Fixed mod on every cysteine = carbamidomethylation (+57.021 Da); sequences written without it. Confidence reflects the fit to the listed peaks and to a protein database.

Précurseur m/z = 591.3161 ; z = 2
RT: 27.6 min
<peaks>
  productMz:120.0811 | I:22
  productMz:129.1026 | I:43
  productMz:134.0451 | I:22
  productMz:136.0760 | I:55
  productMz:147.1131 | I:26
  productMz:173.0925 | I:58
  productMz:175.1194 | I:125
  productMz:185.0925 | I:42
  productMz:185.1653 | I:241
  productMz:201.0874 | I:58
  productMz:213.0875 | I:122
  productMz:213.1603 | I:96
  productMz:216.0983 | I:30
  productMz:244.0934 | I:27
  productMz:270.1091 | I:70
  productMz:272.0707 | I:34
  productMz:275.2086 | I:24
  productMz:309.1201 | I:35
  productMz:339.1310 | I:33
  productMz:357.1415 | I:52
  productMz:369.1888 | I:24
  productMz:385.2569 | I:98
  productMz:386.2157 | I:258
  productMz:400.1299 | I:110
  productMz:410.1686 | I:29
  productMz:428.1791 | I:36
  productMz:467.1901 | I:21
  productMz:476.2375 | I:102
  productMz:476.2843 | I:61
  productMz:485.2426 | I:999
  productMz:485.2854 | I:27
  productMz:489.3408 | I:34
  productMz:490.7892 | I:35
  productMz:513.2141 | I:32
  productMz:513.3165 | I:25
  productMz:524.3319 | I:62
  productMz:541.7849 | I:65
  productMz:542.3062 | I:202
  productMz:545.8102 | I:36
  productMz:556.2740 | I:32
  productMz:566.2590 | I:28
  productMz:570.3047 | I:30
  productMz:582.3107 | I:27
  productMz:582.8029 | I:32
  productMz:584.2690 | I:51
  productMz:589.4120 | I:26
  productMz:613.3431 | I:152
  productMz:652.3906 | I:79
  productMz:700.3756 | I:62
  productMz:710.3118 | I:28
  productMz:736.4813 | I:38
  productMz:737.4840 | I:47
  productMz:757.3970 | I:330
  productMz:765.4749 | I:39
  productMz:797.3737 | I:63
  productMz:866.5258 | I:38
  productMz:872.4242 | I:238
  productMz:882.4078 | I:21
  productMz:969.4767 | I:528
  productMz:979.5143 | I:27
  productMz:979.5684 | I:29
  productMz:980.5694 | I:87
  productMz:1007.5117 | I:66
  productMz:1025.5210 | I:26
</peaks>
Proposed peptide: VLPN[+0.9840]GSAGVPNR [very high]
Mods: deamidation on N4; Chemical formula: C50H84N16O17; Error: -2.0 ppm; Explained intensity: 70%; Bond coverage: 10 of 11; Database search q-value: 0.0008; From protein: Klotho (KL, Q9UEF7); Location: 156-167
Annotation: 175.1194 -> y1, 185.0925 -> internal PN[+0.9840]-CO, 185.1653 -> a2, 213.0875 -> internal PN[+0.9840], 213.1603 -> b2, 216.0983 -> internal GSA, 270.1091 -> internal PN[+0.9840]G, 357.1415 -> internal PN[+0.9840]GS, 369.1888 -> y3-NH3, 386.2157 -> y3, 428.1791 -> internal PN[+0.9840]GSA, 476.2375 -> y10-H2O²⁺, 485.2426 -> y10²⁺, 485.2854 -> y4, 541.7849 -> y11²⁺, 542.3062 -> y5, 582.3107 -> p-H2O²⁺, 582.8029 -> p-NH3²⁺, 613.3431 -> y6, 700.3756 -> y7, 757.3970 -> y8, 872.4242 -> y9, 969.4767 -> y10, 1007.5117 -> b11

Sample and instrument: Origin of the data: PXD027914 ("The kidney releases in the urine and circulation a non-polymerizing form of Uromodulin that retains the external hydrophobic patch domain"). The sample derives from Homo sapiens. Recorded for this sample: method: Orbitrap Fusion Lumos, trypsin digest, EThcD. The digesting enzyme was trypsin. Acquired with HCD fragmentation.